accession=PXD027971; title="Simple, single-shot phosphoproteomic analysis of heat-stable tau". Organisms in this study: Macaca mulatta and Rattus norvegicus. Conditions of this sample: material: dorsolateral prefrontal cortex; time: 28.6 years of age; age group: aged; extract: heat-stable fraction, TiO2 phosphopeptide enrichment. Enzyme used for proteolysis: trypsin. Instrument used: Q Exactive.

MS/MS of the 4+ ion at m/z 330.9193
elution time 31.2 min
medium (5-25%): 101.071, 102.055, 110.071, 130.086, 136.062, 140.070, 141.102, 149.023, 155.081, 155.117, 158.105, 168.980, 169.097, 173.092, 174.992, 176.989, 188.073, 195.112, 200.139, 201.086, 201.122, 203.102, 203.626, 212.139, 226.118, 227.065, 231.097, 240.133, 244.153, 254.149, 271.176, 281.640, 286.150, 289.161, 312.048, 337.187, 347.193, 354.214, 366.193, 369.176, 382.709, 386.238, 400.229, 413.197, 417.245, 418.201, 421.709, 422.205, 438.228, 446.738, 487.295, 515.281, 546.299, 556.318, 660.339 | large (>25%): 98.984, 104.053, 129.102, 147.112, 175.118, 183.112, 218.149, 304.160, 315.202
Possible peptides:
1) KAAT[+79.9663]PEKEAPAK | 99%
Molecular formula: C54H94N15O21P; Precursor error: -0.4 ppm; Share of listed intensity explained: 40%; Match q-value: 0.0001; Order not fixed by the main ion series: K1-A2, T4-K7
Ions assigned: 129.10 is y1-H2O, 147.11 is y1, 315.20 is y3, 183.11 is b2-NH3, 218.15 is y2, 130.09 is y1-NH3, 102.06 is imm(E), 158.11 is y3++, 200.14 is b2, 201.12 is y2-NH3, 354.21 is b4-H3PO4, 240.13 is int. APA, 254.15 is b3-NH3, 271.18 is b3, 515.28 is y5, 386.24 is y4, 369.18 is int. EAPA